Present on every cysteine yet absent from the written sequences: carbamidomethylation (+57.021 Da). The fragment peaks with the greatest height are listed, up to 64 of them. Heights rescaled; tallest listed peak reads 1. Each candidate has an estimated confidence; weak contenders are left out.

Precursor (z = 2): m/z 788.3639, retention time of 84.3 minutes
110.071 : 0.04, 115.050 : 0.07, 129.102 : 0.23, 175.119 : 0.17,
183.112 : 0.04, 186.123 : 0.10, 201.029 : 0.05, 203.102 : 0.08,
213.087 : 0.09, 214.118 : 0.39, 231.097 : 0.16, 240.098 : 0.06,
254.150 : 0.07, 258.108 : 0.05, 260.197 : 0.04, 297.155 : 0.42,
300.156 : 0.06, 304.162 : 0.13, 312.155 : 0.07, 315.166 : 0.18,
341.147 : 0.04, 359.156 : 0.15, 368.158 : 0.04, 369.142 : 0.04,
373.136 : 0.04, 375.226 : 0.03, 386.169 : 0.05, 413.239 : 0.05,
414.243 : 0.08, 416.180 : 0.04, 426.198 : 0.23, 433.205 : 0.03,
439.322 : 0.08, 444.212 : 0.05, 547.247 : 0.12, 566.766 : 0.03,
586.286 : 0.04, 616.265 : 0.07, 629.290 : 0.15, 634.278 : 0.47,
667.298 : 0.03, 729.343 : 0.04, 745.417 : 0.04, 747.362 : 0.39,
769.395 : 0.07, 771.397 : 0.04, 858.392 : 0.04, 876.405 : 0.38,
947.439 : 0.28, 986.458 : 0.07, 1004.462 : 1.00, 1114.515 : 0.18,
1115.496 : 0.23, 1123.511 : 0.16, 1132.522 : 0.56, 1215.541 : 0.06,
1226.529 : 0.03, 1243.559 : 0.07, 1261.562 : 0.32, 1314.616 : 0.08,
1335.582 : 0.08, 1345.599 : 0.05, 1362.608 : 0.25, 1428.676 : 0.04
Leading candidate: [+43.0058]-AVTEQGAELSNEER
Estimated probability: 0.90
Calculated mass: 1574.7172 Da | Precursor error: -2.5 ppm | Matched intensity: 82% | Backbone bonds with an ion: 13 of 13 | From protein: 14-3-3 protein theta (Ywhaq, P68255) | Observed mass: 1574.713 Da | Order not fixed by the main ion series: none
Ion assignments:
  1004.46 y9
  1132.52 y10
  634.28 y5
  297.16 b3-H2O
  214.12 b2
  747.36 y6
  876.41 y7
  1261.56 y11
  947.44 y8
  1362.61 y12
  426.20 b4-H2O
  1115.50 y10-NH3
  1114.52 y10-H2O
  315.17 b3
  175.12 y1
  231.10 int(TE)
  359.16 int(TEQ)
  629.29 b6
  304.16 y2
  547.25 y4
  186.12 a2
  213.09 int(TE-H2O)
  203.10 int(TE-CO)
  115.05 b1
  616.27 y5-H2O
  1243.56 y11-H2O
  986.46 y9-H2O
  240.10 int(EQ-H2O)
  1345.60 y12-NH3
  444.21 b4
  258.11 int(EQ)
  386.17 int(EQGA)
  373.14 int(NEE)
  341.15 int(TEQ-H2O)
  858.39 y7-H2O
  416.18 y3-NH3
  433.21 y3
  566.77 y10 2+

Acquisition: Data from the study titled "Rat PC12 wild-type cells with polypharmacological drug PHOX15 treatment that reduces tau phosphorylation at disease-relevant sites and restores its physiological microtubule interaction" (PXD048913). This sample is of Rattus norvegicus origin. Protease for the digest: trypsin. The measurements were made on Q Exactive.